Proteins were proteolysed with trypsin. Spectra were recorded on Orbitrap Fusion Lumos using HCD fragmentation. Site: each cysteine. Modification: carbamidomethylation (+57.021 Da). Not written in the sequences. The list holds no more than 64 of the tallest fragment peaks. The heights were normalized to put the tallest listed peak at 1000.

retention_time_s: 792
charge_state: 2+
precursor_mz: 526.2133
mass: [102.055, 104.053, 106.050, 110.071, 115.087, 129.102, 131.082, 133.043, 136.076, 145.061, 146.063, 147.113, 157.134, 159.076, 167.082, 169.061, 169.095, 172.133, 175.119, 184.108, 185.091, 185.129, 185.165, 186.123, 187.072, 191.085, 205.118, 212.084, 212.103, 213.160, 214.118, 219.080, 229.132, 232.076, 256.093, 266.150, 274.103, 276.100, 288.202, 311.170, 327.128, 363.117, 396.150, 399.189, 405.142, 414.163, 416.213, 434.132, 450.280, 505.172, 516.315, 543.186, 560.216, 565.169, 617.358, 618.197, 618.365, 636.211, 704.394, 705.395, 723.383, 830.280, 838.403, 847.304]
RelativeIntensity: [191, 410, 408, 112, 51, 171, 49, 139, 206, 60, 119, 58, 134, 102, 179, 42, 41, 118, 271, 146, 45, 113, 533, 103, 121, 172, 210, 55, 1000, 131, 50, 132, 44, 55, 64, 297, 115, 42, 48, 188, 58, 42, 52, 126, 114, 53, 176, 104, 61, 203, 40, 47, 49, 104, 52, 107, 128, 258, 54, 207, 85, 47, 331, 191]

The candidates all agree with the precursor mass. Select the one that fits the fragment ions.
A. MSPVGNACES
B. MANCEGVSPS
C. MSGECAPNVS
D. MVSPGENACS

Chosen: C (MSGECAPNVS). The counts of b and y ions that match are 2 for A, 1 for B, 9 for C and 1 for D.

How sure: confident, 99%
What each peak is: 104.053 -> imm(M), 106.050 -> y1, 636.211 -> b6, 205.118 -> y2, 102.055 -> imm(E), 847.304 -> b8, 311.170 -> internal PNV, 416.213 -> y4, 191.085 -> a2, 133.043 -> imm(C(cam)), 219.080 -> b2, 399.189 -> y4-17, 274.103 -> internal SGE, 405.142 -> b4, 618.197 -> b6-18, 434.132 -> internal SGEC, 565.169 -> b5, 256.093 -> internal SGE-18, 830.280 -> b8-17, 276.100 -> b3